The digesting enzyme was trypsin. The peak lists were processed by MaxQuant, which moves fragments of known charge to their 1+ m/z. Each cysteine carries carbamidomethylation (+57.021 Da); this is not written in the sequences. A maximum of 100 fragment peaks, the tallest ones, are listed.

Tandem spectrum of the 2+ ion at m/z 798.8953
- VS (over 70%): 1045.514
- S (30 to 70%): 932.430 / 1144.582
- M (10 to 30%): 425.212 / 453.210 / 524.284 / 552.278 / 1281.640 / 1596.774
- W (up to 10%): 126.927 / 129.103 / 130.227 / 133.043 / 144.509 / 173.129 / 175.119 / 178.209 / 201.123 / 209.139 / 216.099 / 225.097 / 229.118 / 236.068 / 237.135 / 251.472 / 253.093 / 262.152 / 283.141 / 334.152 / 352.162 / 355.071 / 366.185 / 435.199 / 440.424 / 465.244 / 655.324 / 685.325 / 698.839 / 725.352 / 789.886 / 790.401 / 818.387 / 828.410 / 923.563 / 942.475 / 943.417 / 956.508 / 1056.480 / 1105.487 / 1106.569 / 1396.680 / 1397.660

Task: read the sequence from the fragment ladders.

From precursor m/z 798.8953 and charge 2+, the neutral mass comes to 1595.776 Da.

y series, C-terminal end first, starting from the mass of water plus a proton (19.018):
y1 175.119: +156.101 = R
y2 262.152: +87.033 = S
y? 655.324: +393.172 = a gap that this step does not resolve
y? 818.387: +163.063 = Y
y? 932.430: +114.043 = N
y? 1045.514: +113.084 = L/I
y? 1144.582: +99.068 = V
y? 1281.640: +137.058 = H
y? 1396.680: +115.040 = D
MH+ exceeds the last y ion by 200.10, corresponding to possibly L/I + S, or T + V (order not shown)

b ladder, read from the N-terminal end, beginning with a proton (1.007):
b2 201.123: +200.116 = possibly L/I + S, or T + V (order not shown)
b4 453.210: +252.087 = possibly D + H (order not shown)
b5 552.278: +99.068 = V
b? 942.475: +390.197 = a gap that this step does not resolve

The steps fix <200.116>DHVLNY<393.172>SR, where a mass stands for residues that they leave open. Each L may be isoleucine.

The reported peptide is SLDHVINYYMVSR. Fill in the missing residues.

The gap of 200.116 is SL, calculated 200.116.
The gap of 393.172 is YMV, calculated 393.172.
Calculated mass 1595.777 Da; observed 1595.776 Da.

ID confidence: 0.95
What each peak is: 173.129 -> a2, 175.119 -> y1, 201.123 -> b2, 209.139 -> internal-HV-CO, 225.097 -> internal-DH-CO, 229.118 -> internal-LD, 237.135 -> internal-HV, 253.093 -> internal-DH, 262.152 -> y2, 352.162 -> internal-DHV, 425.212 -> a4, 435.199 -> b4-H2O, 453.210 -> b4, 465.244 -> internal-LDHV, 524.284 -> a5, 552.278 -> b5, 655.324 -> y5, 698.839 -> y11²⁺, 789.886 -> parent-H2O²⁺, 818.387 -> y6, 932.430 -> y7, 942.475 -> b8, 1045.514 -> y8, 1144.582 -> y9, 1281.640 -> y10, 1396.680 -> y11